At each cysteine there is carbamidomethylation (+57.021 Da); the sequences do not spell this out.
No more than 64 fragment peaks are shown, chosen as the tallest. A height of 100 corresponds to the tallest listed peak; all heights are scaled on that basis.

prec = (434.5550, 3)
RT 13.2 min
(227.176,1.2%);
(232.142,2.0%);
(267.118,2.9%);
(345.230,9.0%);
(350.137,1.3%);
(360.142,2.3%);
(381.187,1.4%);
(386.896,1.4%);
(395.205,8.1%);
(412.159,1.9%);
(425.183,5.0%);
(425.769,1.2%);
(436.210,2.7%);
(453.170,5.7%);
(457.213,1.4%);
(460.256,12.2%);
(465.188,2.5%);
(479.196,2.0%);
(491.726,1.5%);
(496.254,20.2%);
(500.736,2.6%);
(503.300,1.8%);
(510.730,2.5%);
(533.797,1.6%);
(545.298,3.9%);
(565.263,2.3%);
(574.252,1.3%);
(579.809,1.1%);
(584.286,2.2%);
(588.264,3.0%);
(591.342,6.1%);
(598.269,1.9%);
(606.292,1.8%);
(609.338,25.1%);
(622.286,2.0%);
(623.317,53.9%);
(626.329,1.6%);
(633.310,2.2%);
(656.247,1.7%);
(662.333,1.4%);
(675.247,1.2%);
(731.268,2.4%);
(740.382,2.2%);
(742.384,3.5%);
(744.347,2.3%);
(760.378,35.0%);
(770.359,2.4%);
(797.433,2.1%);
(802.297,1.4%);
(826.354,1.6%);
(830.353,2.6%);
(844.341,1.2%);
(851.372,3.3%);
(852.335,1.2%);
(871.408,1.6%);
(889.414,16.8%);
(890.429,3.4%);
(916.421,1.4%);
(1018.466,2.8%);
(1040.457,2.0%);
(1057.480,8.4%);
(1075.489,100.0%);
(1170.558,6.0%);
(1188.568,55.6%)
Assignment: IIGQ[Deamidated]EHYDVAR, probability 98%
Modifications: deamidation on Q4 | Molecular formula: C57H88N16O19 | Error: +1.5 ppm | Explained intensity: 66% | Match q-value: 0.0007 | Observed mass: 1300.643 Da
Interpreted peaks:
ion	m/z
y9+	1075.489
y10+	1188.568
y5+	623.317
y6+	760.378
y7+	889.414
y4+	460.256
y3+	345.230
y9-H2O+	1057.480
y10-H2O+	1170.558
y8+	1018.466
y7-H2O++	436.210
y8-H2O++	500.736
y5-NH3+	606.292
y7-H2O+	871.408
b2+	227.176

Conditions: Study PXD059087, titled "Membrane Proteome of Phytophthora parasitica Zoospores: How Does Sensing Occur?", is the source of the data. Sample source (organism): Phytophthora nicotianae. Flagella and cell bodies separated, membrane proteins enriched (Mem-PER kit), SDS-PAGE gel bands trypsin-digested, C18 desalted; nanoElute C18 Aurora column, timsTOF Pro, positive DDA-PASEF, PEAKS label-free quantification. The sample: material: zoospore flagella membrane fraction; time: zoospore stage; medium: V8 liquid medium, then 2% water agar for 7 days, zoospores released in water; extract: membrane-enriched (Mem-PER), SDS-PAGE gel band in-gel tryptic digest. The peptides come from proteins digested with trypsin. Instrument used: timsTOF Pro.